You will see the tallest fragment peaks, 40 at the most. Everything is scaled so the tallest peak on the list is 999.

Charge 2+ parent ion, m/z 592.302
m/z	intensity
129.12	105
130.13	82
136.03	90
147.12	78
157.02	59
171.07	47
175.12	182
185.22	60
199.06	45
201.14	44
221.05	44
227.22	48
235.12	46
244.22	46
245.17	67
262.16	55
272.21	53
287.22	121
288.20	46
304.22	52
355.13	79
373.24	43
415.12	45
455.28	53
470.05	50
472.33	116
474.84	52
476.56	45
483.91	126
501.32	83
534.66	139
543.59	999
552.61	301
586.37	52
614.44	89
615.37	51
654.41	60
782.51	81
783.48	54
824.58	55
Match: FRQS[+79.9663]LPLSR - 0.98
PTMs: phosphorylation on S4 | Formula: C49H83N16O16P | Monoisotopic mass: 1182.5911 Da | Explained intensity: 55% | Organism: Mus musculus | Neutral mass: 1182.589 Da | Order taken from the database: F1-R2, Q3-L5, P6-L7
Peak annotations: precursor-H3PO4²⁺ (543.59) | y1 (175.12) | b2-NH3 (287.22) | y4 (472.33) | b5-H3PO4 (614.44) | b4-H3PO4 (501.32) | y7-H3PO4 (782.51) | y2-NH3 (245.17) | y6-H3PO4 (654.41) | y1-H2O (157.02) | y2 (262.16) | b7-H3PO4 (824.58) | y4-NH3 (455.28) | b2 (304.22) | y2-H2O (244.22) | b3-NH3 (415.12)

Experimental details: The sample was obtained from Mus musculus. Data were collected on Orbitrap Fusion Lumos. Expect fragment mass errors of up to 0.5 m/z.